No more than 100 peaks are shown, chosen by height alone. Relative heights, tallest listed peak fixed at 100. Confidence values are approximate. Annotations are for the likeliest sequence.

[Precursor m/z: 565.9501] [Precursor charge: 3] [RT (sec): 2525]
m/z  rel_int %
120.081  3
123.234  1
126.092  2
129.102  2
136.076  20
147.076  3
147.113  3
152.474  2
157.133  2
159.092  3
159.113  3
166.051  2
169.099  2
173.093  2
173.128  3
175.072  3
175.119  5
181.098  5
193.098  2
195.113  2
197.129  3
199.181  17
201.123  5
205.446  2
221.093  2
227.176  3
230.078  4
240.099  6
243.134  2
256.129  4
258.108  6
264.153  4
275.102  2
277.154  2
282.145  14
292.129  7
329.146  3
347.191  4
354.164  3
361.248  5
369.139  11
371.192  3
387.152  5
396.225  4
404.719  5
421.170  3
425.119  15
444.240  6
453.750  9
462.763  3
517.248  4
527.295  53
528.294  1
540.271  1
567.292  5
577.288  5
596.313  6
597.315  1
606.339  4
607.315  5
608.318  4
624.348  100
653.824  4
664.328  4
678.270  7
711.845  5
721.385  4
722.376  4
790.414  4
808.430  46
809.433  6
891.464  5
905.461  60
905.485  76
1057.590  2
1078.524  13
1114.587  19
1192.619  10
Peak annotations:
y1: 175.119
y5: 527.295
y5++: 264.153
y6: 624.348
y8: 808.430
y8++: 404.719
y9: 905.485
b2: 292.129
b3: 421.170
b5: 678.270
y6-H2O: 606.339
y6-NH3: 607.315
y7-H2O++: 347.191
y8-H2O: 790.414
y9-H2O++: 444.240
b2-NH3: 275.102
internal AP: 169.099
internal PP: 195.113
internal QE-H2O: 240.099
internal EL: 243.134
internal PSA: 256.129
internal QE: 258.108
internal PPS: 282.145
internal EQE-H2O: 369.139
internal QEL: 371.192
internal EQE: 387.152
immonium Y: 136.076
y5 isotope: 528.294
y6-NH3 isotope: 608.318
y8 isotope: 809.433
Putative peptide: YQEQELPPSPPSAPR (99%)
Modified residues: none | Calculated monoisotopic mass: 1694.8264 Da | Mass error: +1.2 ppm | Explained intensity: 61% | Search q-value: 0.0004 | Observed mass: 1694.828 Da | Order taken from the database: Y1-Q2, Q4-E5, P8-S9, P11-P14

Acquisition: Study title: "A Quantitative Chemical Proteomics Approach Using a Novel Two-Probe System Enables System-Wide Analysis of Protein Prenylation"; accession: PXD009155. Organisms in this study: Homo sapiens and Mus musculus. Enzyme: trypsin. Mass spectrometer used: Q Exactive.